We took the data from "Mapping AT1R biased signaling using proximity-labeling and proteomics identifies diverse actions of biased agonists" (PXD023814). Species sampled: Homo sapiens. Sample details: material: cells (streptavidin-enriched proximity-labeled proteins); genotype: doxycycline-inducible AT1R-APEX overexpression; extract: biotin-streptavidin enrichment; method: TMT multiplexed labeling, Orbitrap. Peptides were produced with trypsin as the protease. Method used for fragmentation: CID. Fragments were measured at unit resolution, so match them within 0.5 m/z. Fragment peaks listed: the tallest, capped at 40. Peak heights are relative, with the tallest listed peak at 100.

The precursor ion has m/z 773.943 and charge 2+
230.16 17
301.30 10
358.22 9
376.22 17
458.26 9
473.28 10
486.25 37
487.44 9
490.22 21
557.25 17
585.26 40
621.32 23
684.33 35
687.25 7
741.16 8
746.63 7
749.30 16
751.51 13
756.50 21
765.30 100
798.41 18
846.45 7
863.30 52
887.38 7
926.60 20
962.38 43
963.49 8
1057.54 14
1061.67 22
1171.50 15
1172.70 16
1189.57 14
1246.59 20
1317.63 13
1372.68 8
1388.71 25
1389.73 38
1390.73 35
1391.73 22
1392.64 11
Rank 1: (tmt)-AGQVVNQMNK(tmt)
Conf.: 99%
Other contenders: none
Share of listed intensity explained: 55%
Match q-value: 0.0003
Protein's organism: Homo sapiens
Measured neutral mass: 1545.871 Da
Residues the ladder does not order: none
Peaks accounted for: b1+ 301.30 | b2+ or y1-H2O+ 358.22 | y1+ 376.22 | a3+ 458.26 | b3+ 486.25 | b3+ isotope 487.44 | y2+ 490.22 | a4+ 557.25 | b4+ 585.26 | y3+ 621.32 | b5+ 684.33 | y4+ 749.30 | b6+ 798.41 | y5-NH3+ 846.45 | y5+ 863.30 | y6+ 962.38 | y6+ isotope 963.49 | b8+ 1057.54 | y7+ 1061.67 | b9+ 1171.50 | y8+ 1189.57 | y9+ 1246.59